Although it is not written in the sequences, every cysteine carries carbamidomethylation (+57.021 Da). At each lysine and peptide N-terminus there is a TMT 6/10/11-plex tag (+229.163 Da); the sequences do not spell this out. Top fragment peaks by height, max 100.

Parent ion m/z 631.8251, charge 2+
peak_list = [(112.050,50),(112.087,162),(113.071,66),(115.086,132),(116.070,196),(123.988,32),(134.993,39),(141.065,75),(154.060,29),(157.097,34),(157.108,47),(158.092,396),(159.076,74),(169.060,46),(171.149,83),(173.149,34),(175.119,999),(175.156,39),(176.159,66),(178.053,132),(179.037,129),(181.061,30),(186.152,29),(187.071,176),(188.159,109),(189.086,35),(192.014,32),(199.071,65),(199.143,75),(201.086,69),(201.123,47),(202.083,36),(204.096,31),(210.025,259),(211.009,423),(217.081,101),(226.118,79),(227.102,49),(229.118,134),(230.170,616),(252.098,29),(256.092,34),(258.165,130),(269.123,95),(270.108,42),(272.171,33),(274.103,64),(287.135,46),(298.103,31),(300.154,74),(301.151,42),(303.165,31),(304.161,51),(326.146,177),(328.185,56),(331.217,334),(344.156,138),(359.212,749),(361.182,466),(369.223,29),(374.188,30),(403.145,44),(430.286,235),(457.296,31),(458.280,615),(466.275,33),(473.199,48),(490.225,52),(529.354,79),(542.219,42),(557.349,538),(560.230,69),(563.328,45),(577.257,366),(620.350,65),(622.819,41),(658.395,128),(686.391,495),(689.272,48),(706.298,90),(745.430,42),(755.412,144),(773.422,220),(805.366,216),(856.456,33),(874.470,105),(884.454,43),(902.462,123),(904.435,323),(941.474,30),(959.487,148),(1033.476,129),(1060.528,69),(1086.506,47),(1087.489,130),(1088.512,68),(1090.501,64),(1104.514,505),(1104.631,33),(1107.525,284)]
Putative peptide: EVVESEGER, probability 99%
Modified residues: only the fixed ones
Monoisotopic mass: 1261.6353 Da
Explained intensity: 67%
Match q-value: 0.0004
Protein match: SWI/SNF complex subunit SMARCC2 (SMARCC2, Q8TAQ2)
Protein's organism: Homo sapiens
Residues the ladder does not order: none
Annotation: 112.087 (immonium R-NH3), 157.108 (y1-H2O), 158.092 (y1-NH3), 159.076 (int EG-CO), 169.060 (int EG-H2O), 171.149 (int VV-CO), 175.119 (y1), 187.071 (int EG), 189.086 (int ES-CO), 199.071 (int ES-H2O), 199.143 (int VV), 201.123 (int VE-CO), 217.081 (int ES), 229.118 (int VE), 230.170 (intact tag), 256.092 (int SEG-H2O), 274.103 (int SEG), 287.135 (y2-NH3), 304.161 (y2), 328.185 (int VVE), 331.217 (a1), 344.156 (y3-NH3), 359.212 (b1), 361.182 (y3), 403.145 (int ESEG), 430.286 (a2), 458.280 (b2), 473.199 (y4-NH3), 490.225 (y4), 529.354 (a3), 557.349 (b3), 560.230 (y5-NH3), 577.257 (y5), 622.819 (precursor-H2O 2+), 658.395 (a4), 686.391 (b4), 689.272 (y6-NH3), 706.298 (y6), 745.430 (a5), 755.412 (b5-H2O), 773.422 (b5), 805.366 (y7), 874.470 (a6), 884.454 (b6-H2O), 902.462 (b6), 904.435 (y8), 941.474 (b7-H2O), 959.487 (b7)

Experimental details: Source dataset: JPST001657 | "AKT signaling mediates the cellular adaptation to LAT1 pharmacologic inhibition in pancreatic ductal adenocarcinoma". This one is from Homo sapiens. Sample conditions: strain: MIA PaCa-2; material: cells. Protease for the digest: trypsin. Measured on Q Exactive.